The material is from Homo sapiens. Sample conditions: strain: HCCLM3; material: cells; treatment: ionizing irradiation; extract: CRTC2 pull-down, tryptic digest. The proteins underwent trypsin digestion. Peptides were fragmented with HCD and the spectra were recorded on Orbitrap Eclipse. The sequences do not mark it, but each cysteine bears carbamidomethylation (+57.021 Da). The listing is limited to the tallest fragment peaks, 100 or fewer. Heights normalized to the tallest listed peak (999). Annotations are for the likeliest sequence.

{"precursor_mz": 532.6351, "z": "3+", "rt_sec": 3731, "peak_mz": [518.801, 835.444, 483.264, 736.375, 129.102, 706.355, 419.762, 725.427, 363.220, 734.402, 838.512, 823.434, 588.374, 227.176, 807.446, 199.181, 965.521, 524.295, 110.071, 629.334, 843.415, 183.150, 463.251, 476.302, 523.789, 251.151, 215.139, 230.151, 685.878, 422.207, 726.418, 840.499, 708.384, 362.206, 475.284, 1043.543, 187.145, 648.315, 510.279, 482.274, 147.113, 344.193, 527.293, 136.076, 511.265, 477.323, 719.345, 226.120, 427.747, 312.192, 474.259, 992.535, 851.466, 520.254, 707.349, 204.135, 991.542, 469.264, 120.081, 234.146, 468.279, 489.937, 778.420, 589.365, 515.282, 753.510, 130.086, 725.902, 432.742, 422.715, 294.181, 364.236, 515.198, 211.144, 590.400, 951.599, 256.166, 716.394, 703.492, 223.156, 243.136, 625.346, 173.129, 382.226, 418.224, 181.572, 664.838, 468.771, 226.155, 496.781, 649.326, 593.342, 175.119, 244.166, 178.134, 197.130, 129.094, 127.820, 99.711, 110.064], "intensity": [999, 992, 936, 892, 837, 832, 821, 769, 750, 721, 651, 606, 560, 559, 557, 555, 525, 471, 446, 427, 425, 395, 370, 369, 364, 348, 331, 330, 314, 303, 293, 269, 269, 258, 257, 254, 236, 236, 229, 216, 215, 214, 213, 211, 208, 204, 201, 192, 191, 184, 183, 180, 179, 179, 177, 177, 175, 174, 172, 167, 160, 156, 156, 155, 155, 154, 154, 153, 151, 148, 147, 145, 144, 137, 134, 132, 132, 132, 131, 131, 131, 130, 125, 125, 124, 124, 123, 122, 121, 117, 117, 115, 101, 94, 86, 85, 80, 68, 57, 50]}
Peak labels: y1 at 147.113, y2 at 204.135, y4 at 362.206, y5 at 463.251, y6 at 649.326, y7 at 706.355, y8 at 843.415, y8^2 at 422.207, y12^2 at 629.334, y13^2 at 685.878, y14^2 at 734.402, y14^3 at 489.937, b2 at 226.155, y1-H2O at 129.102, y1-NH3 at 130.086, y4-H2O at 344.193, b6-NH3^2 at 312.192, b14-H2O^2 at 716.394, imm. H at 110.071
Top candidate: KPLTLSLHGWTGTGK
Posterior probability: 0.99
Modified residues: none | Elemental formula: C73H118N20O20 | Theoretical neutral mass: 1594.8831 Da | Precursor error: +0.2 ppm | Matched intensity: 22% | Protein: Torsin-1A (TOR1A, O14656) | Protein positions: 94-108 | Organism: Homo sapiens | Stretches of unproven order: T4-L7, G12-T13
Probable co-eluting peptide: LLLHLIQSK/2 at m/z 532.85, with b2 at 227.176, y2 at 234.146, b4 at 477.323, y5 at 588.374, b5 at 590.400, b6 at 703.492, y6 at 725.427, y7 at 838.512, y8 at 951.599